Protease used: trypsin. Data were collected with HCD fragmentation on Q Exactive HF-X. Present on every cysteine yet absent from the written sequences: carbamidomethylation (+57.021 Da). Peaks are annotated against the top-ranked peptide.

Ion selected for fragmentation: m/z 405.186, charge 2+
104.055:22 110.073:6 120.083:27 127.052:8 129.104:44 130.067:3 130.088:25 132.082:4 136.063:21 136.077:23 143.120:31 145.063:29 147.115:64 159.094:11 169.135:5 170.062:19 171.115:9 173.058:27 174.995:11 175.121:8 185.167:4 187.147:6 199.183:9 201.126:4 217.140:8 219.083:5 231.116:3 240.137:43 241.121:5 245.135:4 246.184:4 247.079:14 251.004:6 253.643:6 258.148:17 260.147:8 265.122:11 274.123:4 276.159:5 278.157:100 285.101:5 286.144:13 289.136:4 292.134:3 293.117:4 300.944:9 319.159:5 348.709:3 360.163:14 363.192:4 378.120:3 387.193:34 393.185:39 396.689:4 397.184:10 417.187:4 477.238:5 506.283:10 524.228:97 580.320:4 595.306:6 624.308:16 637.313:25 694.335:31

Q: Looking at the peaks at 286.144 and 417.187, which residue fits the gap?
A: Taking the difference yields 131.043, in agreement with methionine (M), residue mass 131.040.

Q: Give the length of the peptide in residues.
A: It contains 7 residues.

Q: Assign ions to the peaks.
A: 147.115 (y1 +K), 278.157 (y2 +M), 393.185 (y3 +D), 524.228 (y4 +M), 637.313 (y5 +L), 319.159 (y5 2+), 694.335 (y6 +G), 173.058 (b2 +N(deam)G), 286.144 (b3 +L), 417.187 (b4 +M), 129.104 (y1-H2O), 130.088 (y1-NH3), 260.147 (y2-H2O), 145.063 (a2), 258.148 (a3), 143.120 (int GL-CO), 171.115 (int GL), 217.140 (int LM-CO), 219.083 (int MD-CO), 245.135 (int LM), 247.079 (int MD), 360.163 (int LMD), 378.120 (int MDM), 104.055 (Imm-M)

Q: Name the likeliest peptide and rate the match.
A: N(deam)GLMDMK (99%)

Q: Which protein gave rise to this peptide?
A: Phosphate acyltransferase (plsX, A0AAW8R9F9, Carnobacterium divergens), residues 267 to 273.

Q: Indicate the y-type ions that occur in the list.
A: y1, y2, y3, y4, y5 and y6.